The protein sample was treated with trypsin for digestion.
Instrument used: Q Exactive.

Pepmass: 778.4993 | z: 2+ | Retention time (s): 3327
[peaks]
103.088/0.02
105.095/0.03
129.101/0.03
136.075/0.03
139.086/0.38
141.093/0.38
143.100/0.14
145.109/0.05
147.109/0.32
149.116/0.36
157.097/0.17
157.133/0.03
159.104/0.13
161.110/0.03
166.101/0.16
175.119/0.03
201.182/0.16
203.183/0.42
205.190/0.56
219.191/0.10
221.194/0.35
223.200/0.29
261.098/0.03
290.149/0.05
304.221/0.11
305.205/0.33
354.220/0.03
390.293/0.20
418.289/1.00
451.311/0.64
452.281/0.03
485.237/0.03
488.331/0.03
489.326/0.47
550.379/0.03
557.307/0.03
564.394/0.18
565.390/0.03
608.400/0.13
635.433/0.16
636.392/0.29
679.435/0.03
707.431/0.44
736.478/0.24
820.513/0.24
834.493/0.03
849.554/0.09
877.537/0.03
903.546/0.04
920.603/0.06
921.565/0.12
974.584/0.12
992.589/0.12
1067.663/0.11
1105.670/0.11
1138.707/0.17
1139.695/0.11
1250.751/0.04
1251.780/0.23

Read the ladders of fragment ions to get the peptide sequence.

The 2+ precursor ion, m/z 778.4993, has neutral mass 1554.984 Da.

Starting from water plus a proton (19.018), the y series reads from the C-terminus:
y1 451.311: +432.293 = K(+304.21)
y2 564.394: +113.083 = L/I
y3 635.433: +71.039 = A
y4 736.478: +101.045 = T
y5 849.554: +113.076 = L/I
y6 920.603: +71.049 = A
y7 1067.663: +147.060 = F
y8 1138.707: +71.044 = A
Spacing between the final y ion and MH+: 417.28 = L/I with the terminal +304.21

The b ions, taken from the N-terminus, build up from a proton (1.007):
b1 418.289: +417.282 = L/I with the terminal +304.21
b2 489.326: +71.037 = A
b3 636.392: +147.066 = F
b4 707.431: +71.039 = A
b5 820.513: +113.082 = L/I
b6 921.565: +101.052 = T
b7 992.589: +71.024 = A
b8 1105.670: +113.081 = L/I
Whole peptide (MH+, less water) minus the last b ion: 432.31 = K(+304.21)

[iTRAQ8plex]-IAFAITAIK[iTRAQ8plex] is the matched peptide, and its calculated mass is 1554.996 Da. Note that the steps do not separate L from I.

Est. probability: 99%
Fragment matches: 290.15 int. AFA; 390.29 a1+; 418.29 b1+; 451.31 y1+; 452.28 y6-NH3++; 489.33 b2+; 564.39 y2+; 608.40 a3+; 635.43 y3+; 636.39 b3+; 679.44 a4+; 707.43 b4+; 736.48 y4+; 820.51 b5+; 849.55 y5+; 903.55 b6-H2O+; 920.60 y6+; 921.57 b6+; 974.58 b7-H2O+; 992.59 b7+; 1067.66 y7+; 1105.67 b8+; 1138.71 y8+